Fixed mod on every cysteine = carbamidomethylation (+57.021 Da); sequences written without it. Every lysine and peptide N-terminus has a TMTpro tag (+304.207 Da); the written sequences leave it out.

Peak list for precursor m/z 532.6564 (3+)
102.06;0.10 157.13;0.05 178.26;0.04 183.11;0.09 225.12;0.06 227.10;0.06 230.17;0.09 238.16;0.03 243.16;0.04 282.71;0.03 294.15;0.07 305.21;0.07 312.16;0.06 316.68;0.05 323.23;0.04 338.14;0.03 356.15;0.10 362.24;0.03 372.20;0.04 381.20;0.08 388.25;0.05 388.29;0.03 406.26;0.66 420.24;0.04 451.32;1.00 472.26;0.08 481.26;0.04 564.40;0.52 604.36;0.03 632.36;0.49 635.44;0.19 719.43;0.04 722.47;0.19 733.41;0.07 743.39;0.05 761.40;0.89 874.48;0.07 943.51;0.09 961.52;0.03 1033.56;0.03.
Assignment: TPEELSAIK [very high, 99%]
Formula: C59[13C]14H124N12[15N]4O22; Theoretical neutral mass: 1594.9427 Da; Explained intensity: 82%; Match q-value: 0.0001; Protein match: Annexin A5 (Anxa5, P48036); Order not shown by the fragments: P2-E3
Interpreted peaks:
- 451.32: y1
- 564.40: y2
- 282.71: y2(2+)
- 635.44: y3
- 722.47: y4
- 406.26: b1
- 632.36: b3
- 761.40: b4
- 874.48: b5
- 961.52: b6
- 743.39: b4-18
- 943.51: b6-18
- 604.36: a3
- 733.41: a4
- 227.10: int. PE
- 338.14: int. PEE-18
- 356.15: int. PEE
- 102.06: E immonium
- 305.21: tag ion

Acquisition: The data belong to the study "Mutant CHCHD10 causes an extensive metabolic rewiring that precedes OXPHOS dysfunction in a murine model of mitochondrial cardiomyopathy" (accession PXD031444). The sample material stems from Mus musculus. The study asks how mutant CHCHD10 drives metabolic rewiring and the mitochondrial integrated stress response in the heart before bioenergetic failure. Heart tissue from CHCHD10 knock-in mutant mice and wild-type controls was profiled by proteomics. The sample: material: heart. Enzyme: trypsin. MS/MS on Orbitrap Fusion Lumos, fragmentation by HCD.